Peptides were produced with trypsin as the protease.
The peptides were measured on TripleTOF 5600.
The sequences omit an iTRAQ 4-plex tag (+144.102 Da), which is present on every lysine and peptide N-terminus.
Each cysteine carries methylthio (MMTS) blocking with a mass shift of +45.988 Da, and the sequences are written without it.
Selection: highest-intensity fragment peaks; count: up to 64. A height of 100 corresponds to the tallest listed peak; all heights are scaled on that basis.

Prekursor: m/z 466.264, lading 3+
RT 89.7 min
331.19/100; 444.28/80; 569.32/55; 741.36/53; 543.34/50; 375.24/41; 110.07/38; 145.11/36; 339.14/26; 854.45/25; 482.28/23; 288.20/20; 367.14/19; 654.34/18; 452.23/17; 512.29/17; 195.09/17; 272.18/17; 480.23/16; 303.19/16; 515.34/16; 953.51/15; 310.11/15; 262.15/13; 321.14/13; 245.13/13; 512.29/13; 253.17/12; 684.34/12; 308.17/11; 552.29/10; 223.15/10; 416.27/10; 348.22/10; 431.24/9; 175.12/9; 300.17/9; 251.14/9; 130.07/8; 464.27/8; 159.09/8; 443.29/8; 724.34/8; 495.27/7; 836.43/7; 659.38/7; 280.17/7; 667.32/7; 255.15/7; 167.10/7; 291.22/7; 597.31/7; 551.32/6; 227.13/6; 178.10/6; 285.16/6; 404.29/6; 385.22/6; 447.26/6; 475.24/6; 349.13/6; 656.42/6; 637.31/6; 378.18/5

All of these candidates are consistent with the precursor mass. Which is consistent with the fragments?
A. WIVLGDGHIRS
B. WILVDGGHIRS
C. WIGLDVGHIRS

Result: A, WIVLGDGHIRS. Matched b and y ions: 13 for A, 10 for B and 8 for C.

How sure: firm
Annotation:
* 110.07 = immonium H
* 159.09 = immonium W
* 195.09 = GH internal
* 245.13 = y2-NH3
* 262.15 = y2
* 285.16 = y5++
* 303.19 = a1
* 310.11 = DGH internal
* 331.19 = b1
* 367.14 = GDGH internal
* 375.24 = y3
* 416.27 = a2
* 444.28 = b2
* 464.27 = GHIR internal
* 495.27 = y4-NH3
* 512.29 = y4
* 515.34 = a3
* 543.34 = b3
* 552.29 = y5-NH3
* 569.32 = y5
* 656.42 = b4
* 667.32 = y6-NH3
* 684.34 = y6
* 724.34 = y7-NH3
* 741.36 = y7
* 836.43 = y8-H2O
* 854.45 = y8
* 953.51 = y9